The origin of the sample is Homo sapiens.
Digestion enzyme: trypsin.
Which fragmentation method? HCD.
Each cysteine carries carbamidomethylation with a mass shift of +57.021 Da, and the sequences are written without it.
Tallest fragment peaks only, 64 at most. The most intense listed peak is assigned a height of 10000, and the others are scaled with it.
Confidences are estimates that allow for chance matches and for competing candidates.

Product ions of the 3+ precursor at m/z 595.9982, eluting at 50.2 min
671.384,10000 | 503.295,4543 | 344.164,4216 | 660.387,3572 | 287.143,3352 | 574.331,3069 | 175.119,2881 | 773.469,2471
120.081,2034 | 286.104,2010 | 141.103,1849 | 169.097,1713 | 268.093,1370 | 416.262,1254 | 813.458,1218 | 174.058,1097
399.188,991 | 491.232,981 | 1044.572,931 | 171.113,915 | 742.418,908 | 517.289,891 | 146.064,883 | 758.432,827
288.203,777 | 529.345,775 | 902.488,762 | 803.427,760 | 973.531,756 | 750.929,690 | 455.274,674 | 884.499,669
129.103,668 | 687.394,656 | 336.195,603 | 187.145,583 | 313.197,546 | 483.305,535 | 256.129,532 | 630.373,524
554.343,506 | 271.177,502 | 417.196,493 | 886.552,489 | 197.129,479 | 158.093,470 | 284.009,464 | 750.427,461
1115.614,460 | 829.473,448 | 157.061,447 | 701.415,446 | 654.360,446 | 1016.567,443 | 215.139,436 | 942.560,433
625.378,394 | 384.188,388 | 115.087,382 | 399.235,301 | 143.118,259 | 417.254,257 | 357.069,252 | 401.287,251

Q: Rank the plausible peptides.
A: [+42.0106]-MLGFVGRVAAAPASGALR
Conf.: 99%

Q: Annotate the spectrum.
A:
y7 671.384
y5 503.295
b3 344.164
b2 287.143
y6 574.331
y1 175.119
F immonium 120.081
internal-AP-CO 141.103
internal-AP 169.097
y4 416.262
y9 813.458
b1 174.058
b4 491.232
b10 1044.572
internal-LG 171.113
y8 742.418
a1 146.064
y2 288.203
b8 902.488
b7 803.427
b9 973.531
y16^2 isotope 750.929
y10 884.499
y7^2 336.195
internal-VGR 313.197
internal-PAS 256.129
y2-NH3 271.177
y1-NH3 158.093
y16^2 750.427
b11 1115.614
y7-NH3 654.360
a10 1016.567
internal-PASGA 384.188
y4-NH3 399.235
internal-LG-CO 143.118